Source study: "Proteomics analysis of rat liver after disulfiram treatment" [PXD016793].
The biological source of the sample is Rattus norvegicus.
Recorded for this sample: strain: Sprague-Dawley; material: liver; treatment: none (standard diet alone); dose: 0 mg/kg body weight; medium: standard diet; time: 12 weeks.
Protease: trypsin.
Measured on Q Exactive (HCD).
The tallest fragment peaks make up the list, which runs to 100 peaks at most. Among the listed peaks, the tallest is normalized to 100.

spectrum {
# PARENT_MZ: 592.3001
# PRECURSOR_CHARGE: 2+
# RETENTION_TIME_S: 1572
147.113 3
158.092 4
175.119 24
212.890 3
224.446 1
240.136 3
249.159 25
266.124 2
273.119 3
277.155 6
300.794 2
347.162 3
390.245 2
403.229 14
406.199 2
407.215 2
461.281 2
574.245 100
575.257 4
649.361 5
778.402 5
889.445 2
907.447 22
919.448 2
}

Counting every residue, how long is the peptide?
Residue count: 10.

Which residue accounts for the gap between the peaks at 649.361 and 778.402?
The gap amounts to 129.041; the matching residue is glutamate (E) at residue mass 129.043.

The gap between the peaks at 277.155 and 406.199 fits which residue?
For a gap of 129.044, the match is glutamate (E), with residue mass 129.043.

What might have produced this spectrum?
YIEESTASKR
Match probability: 0.99
Not ruled out: none found

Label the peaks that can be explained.
175.119 y1 +R
390.245 y3 +SK
461.281 y4 +A
649.361 y6 +ST
778.402 y7 +E
907.447 y8 +E
277.155 b2 +YI
406.199 b3 +E
158.092 y1-NH3
889.445 y8-H2O
249.159 a2

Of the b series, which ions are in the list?
b2 and b3.